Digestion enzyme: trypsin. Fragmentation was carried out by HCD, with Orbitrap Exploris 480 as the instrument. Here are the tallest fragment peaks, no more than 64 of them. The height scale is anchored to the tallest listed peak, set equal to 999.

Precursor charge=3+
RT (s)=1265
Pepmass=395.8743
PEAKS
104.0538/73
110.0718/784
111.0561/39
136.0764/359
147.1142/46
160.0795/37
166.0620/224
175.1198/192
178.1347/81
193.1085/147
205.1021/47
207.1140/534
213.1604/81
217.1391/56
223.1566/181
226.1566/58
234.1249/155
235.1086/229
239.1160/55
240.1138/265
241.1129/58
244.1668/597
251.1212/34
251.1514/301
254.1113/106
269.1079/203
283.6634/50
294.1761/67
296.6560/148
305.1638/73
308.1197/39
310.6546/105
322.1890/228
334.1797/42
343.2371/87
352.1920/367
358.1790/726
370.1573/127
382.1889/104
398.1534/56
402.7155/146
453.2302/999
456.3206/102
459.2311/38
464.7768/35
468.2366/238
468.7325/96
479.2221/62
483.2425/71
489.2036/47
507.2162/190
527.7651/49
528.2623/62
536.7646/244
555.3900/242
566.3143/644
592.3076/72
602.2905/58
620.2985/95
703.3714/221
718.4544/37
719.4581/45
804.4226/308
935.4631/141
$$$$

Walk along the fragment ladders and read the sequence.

The precursor at m/z 395.8743, charge 3+, has a neutral mass of 1184.601 Da.

Here is the y series, read from the C-terminus and starting from water plus a proton (19.018):
y1 175.1198: +156.1020 = R
y2 322.1890: +147.0692 = F
y3 453.2302: +131.0412 = M
y4 566.3143: +113.0841 = L/I
y5 703.3714: +137.0571 = H
y6 804.4226: +101.0512 = T
y7 935.4631: +131.0405 = M
What is left from the last y ion to MH+: 250.15 = maybe H + L/I; order not shown

Stepping through the b ions from the N-terminus, beginning from a proton (1.007):
b2 251.1514: +250.1441 = maybe H + L/I; order not shown
b3 382.1889: +131.0375 = M
b4 483.2425: +101.0536 = T
b5 620.2985: +137.0560 = H

Sequence with mass gaps: [gap 250.1441]MTHLMFR. Any L could be I.

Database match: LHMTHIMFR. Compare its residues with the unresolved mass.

- LH: calculated 250.143, observed 250.1441
Whole peptide: calculated 1184.595 Da, measured 1184.601.

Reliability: near certain, 99%
Peak identities: 175.1198: y1 | 322.1890: y2 | 453.2302: y3 | 566.3143: y4 | 283.6634: y4++ | 703.3714: y5 | 352.1920: y5++ | 804.4226: y6 | 402.7155: y6++ | 935.4631: y7 | 468.2366: y7++ | 536.7646: y8++ | 358.1790: y8+++ | 251.1514: b2 | 382.1889: b3 | 483.2425: b4 | 620.2985: b5 | 310.6546: b5++ | 305.1638: y2-NH3 | 459.2311: y7-H2O++ | 527.7651: y8-H2O++ | 602.2905: b5-H2O | 223.1566: a2 | 592.3076: a5 | 239.1160: internal-TH | 241.1129: internal-HM-CO | 269.1079: internal-HM | 370.1573: internal-HMT | 507.2162: internal-HMTH | 104.0538: Imm-M | 110.0718: Imm-H | 528.2623: y8-H2O++ isotope
Another precursor seems to contribute: AYVLVPK/2 at m/z 395.25, with 147.1142: y1 | 235.1086: b2 | 244.1668: y2 | 334.1797: b3 | 343.2371: y3 | 456.3206: y4 | 555.3900: y5 | 718.4544: y6